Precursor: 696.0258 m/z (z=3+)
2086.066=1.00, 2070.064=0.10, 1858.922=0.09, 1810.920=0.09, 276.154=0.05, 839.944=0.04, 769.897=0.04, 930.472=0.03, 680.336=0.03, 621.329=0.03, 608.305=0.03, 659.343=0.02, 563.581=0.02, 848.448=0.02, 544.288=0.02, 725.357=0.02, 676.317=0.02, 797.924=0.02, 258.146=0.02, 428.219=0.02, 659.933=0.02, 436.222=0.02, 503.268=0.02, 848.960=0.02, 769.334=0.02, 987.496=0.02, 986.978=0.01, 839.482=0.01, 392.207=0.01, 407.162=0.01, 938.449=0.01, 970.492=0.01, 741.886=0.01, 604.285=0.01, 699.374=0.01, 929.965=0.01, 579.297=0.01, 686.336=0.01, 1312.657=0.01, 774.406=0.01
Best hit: INYTGPKPPYTHLNVDEK
Certainty: 99%
Not ruled out: nothing close
PTMs: none | Chemical formula: C95H144N24O29 | Calculated monoisotopic mass: 2085.0531 Da | Precursor mass error: +1.2 ppm | Source protein: Hydrogenase (BKM63_22915, A0A1J7CJ95) | Position in protein: 353-370 | Observed mass: 2085.056 Da | Stretches of unproven order: Y3-T4, G5-K7, P9-L13, N14-V15
Fragment assignments:
2086.066=1.00 "?", 2070.064=0.10 "?", 1858.922=0.09 "y16", 1810.920=0.09 "b16", 276.154=0.05 "y2", 839.944=0.04 "b15-NH3++", 769.897=0.04 "?", 930.472=0.03 "?", 680.336=0.03 "?", 621.329=0.03 "?", 608.305=0.03 "y10++", 659.343=0.02 "?", 563.581=0.02 "?", 848.448=0.02 "b15++", 544.288=0.02 "?", 725.357=0.02 "?", 676.317=0.02 "?", 797.924=0.02 "y14++", 258.146=0.02 "y2-H2O", 428.219=0.02 "?", 659.933=0.02 "?", 436.222=0.02 "?", 503.268=0.02 "?", 848.960=0.02 "?", 769.334=0.02 "?", 987.496=0.02 "?", 986.978=0.01 "y17++", 839.482=0.01 "?", 392.207=0.01 "?", 407.162=0.01 "?", 938.449=0.01 "y8-NH3", 970.492=0.01 "b17++", 741.886=0.01 "b13++", 604.285=0.01 "y5", 699.374=0.01 "y6-H2O", 929.965=0.01 "y16++", 579.297=0.01 "?", 686.336=0.01 "?", 1312.657=0.01 "y11", 774.406=0.01 "b7"

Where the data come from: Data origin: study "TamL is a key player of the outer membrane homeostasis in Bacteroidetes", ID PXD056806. Organism of origin: Flavobacterium johnsoniae. Experimental condition: medium: CYE medium. Digest: trypsin. Which instrument? timsTOF Pro.